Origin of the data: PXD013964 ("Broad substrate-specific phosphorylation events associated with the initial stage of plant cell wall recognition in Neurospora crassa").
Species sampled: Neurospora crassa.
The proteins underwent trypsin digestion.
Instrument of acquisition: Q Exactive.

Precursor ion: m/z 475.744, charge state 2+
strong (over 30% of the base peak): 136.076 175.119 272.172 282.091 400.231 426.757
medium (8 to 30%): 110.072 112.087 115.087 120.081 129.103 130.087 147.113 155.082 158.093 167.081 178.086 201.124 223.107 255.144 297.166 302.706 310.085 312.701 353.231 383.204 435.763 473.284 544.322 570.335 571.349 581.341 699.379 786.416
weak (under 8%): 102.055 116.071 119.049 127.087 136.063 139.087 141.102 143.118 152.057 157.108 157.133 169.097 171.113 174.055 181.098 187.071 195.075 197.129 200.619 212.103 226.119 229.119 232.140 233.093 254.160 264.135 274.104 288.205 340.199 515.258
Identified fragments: y1 +R (175.119) | y4 +PGA (400.231) | y4++ (200.619) | y6 +GL (570.335) | y7 +E (699.379) | y8 +S (786.416) | y1-H2O (157.108) | y1-NH3 (158.093) | y4-NH3 (383.204) | b2-H2O (233.093) | a2 (223.107) | internal-PGA (226.119) | internal-SEG (274.104) | Imm-E (102.055) | Imm-R-NH3 (112.087) | Imm-Y (136.076)
Best hit: YSEGLPGAR at M+1
Confidence in the match: favoured, 75%
Runners-up: RPEVLT[Phospho]R - outside chance, 20%
Neutral mass: 949.473 Da (M+1 peak)